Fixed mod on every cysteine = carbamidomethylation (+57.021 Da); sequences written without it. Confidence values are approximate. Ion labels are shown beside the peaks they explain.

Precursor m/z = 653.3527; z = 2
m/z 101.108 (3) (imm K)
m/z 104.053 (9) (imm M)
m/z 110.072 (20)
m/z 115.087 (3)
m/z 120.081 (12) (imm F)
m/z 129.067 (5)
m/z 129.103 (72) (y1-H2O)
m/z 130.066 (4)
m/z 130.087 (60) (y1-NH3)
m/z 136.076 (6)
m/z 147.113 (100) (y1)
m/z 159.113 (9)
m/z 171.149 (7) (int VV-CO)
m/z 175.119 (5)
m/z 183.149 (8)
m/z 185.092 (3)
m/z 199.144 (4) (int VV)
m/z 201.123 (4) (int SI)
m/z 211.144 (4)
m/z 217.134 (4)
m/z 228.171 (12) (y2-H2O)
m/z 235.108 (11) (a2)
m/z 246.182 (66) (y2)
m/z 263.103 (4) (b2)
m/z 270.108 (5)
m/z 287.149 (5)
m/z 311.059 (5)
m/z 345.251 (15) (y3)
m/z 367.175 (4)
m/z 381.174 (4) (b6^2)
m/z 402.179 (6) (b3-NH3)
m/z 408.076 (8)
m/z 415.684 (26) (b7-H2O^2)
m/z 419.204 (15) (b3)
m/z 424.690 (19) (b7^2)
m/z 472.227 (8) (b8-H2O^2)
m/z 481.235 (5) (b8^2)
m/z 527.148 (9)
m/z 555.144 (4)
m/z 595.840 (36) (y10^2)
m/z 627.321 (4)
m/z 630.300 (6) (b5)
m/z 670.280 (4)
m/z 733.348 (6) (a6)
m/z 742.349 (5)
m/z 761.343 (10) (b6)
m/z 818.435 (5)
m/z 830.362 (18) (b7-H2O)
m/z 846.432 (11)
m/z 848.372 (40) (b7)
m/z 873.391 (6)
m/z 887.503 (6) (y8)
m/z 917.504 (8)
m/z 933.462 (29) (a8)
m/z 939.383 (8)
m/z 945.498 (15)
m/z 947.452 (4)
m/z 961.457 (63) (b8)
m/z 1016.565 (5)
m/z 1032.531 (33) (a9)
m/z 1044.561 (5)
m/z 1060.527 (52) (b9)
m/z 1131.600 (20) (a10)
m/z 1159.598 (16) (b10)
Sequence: DFRPNMSIVVK
Conf.: confident, 99%
Modifications: none | Chemical formula: C58H96N16O16S | Calculated monoisotopic mass: 1304.6911 Da | Share of listed intensity explained: 81% | Bonds covered: 9 of 10 | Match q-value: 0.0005 | Observed mass: 1304.691 Da

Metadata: The sample material stems from Arabidopsis thaliana. The study asks how the receptor-like kinase FERONIA controls ABA-mediated seed germination through the cytoplasmic kinase CARK1. The single deposited run is an LC-MS/MS analysis of CARK1 protein pulled down by immunoprecipitation, used to map the residues that FER phosphorylates. Sample conditions: material: immunoprecipitated protein; extract: immunoprecipitation, tryptic digest. Peptides were generated by digestion with trypsin. These are HCD spectra acquired on Q Exactive HF.